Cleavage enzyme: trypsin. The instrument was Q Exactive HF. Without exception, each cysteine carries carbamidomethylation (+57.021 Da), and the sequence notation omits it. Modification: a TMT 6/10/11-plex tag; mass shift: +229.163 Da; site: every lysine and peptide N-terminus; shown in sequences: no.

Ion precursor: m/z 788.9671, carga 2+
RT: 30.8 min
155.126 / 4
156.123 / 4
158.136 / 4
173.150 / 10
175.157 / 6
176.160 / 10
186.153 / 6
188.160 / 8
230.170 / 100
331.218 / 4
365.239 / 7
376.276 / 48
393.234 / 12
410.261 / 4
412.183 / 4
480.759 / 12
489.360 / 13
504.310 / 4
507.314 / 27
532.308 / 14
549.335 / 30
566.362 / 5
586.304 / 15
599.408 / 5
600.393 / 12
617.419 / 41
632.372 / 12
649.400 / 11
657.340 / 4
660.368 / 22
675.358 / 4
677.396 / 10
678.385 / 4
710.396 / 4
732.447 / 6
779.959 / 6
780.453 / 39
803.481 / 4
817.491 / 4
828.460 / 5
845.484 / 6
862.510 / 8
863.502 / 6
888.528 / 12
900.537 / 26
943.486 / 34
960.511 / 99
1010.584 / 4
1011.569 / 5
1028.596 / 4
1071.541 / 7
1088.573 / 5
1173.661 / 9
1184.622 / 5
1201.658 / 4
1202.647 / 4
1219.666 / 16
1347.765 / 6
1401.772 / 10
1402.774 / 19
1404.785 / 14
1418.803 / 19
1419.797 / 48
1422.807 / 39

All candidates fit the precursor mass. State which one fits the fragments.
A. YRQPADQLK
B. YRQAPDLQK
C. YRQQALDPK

(A)
Count the b and y ions that match: 15 for A, 12 for B and 7 for C.

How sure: secure
Marked peaks: y1 = 376.276, y2 = 489.360, y3 = 617.419, y4 = 732.447, y5 = 803.481, y6 = 900.537, y7 = 1028.596, b1 = 393.234, b2 = 549.335, b3 = 677.396, b5 = 845.484, b6 = 960.511, b6++ = 480.759, b7 = 1088.573, b8 = 1201.658, y3-H2O = 599.408, y3-NH3 = 600.393, y7-H2O = 1010.584, y7-NH3 = 1011.569, b2-NH3 = 532.308, b3-NH3 = 660.368, b5-NH3 = 828.460, b6-NH3 = 943.486, b7-NH3 = 1071.541, b8-NH3 = 1184.622, a1 = 365.239, a3 = 649.400, a5 = 817.491, a8 = 1173.661, precursor-H2O++ = 779.959, precursor-NH3++ = 780.453, internal QPAD = 412.183, tag ion = 230.170